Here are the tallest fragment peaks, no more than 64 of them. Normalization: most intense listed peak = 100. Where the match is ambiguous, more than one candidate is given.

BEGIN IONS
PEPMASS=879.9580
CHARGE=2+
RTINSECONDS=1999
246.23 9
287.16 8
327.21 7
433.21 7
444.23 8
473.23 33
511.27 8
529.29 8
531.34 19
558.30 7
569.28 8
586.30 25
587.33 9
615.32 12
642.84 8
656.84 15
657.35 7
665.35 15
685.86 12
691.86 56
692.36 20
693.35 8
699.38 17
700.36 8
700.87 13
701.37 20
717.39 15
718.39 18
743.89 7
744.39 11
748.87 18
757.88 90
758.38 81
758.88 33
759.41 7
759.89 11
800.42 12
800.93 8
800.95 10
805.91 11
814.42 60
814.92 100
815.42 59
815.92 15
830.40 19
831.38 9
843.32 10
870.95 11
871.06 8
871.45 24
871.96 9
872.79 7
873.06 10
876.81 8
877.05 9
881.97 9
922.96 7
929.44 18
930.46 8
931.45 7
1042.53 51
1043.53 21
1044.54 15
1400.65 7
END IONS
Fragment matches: b15²⁺ = 757.88; y14²⁺ = 758.38; b16²⁺ = 814.42; b10 = 1042.53; b10 13C = 1043.53; y5 = 531.34; b8 or y8 = 830.40; b9 or y9 = 929.44; y7-H2O = 699.38; y7 = 717.39; b13²⁺ = 665.35; b14²⁺ = 700.87; parent-H2O²⁺ = 870.95; b5 = 444.23; a4 = 287.16; y10²⁺ = 529.29; b14 = 1400.65
Proposed sequence: TAAAEEEKVLGETANIL [0.99]
Modifications: none
Precursor mass error: -1.9 ppm
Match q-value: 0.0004
Source protein: A-kinase anchor protein 12 (AKAP12, Q02952)
Residues: 1422-1438
Species: Homo sapiens
Precursor neutral mass: 1757.901 Da

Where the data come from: The sample was sourced from Homo sapiens. Conditions of this sample: material: neural retina; clinical group: healthy (no visual impairment). Digestion was done with chymotrypsin. Tandem mass spectra were obtained on timsTOF Pro 2. Expect fragment mass errors of up to 0.5 m/z.